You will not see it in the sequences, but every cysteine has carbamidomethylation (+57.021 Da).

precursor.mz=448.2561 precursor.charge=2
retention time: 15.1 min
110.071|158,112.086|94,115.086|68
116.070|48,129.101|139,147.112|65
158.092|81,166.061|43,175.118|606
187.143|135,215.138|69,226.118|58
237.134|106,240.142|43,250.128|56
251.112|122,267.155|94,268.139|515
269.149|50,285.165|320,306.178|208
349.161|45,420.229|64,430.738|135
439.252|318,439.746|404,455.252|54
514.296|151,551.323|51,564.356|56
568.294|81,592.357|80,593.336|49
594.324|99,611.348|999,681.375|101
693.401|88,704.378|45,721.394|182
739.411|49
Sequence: QRPPLER (confidence 99%)
Elemental formula: C38H66N14O11; Mass error: -6.6 ppm; Share of listed intensity explained: 71%; From protein: RNA-binding protein FXR2 (FXR2, P51116); Species: Homo sapiens; Measured neutral mass: 894.498 Da; Order not shown by the fragments: Q1-R2, P4-L5
Labelled peaks:
m/z 112.086: imm(R-NH3)
m/z 158.092: y(1)-NH3
m/z 175.118: y(1)
m/z 267.155: b(2)-H2O
m/z 268.139: b(2)-NH3
m/z 285.165: b(2)
m/z 306.178: y(5)(2+)
m/z 439.252: precursor-H2O(2+)
m/z 439.746: precursor-NH3(2+)
m/z 514.296: y(4)
m/z 564.356: a(5)
m/z 592.357: b(5)
m/z 593.336: y(5)-H2O
m/z 594.324: y(5)-NH3
m/z 611.348: y(5)
m/z 693.401: a(6)
m/z 721.394: b(6)

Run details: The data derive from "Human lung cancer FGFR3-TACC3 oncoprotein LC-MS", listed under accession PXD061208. The sample was taken from Homo sapiens. Peptides were produced with trypsin as the protease. Setup: Orbitrap Exploris 480, HCD.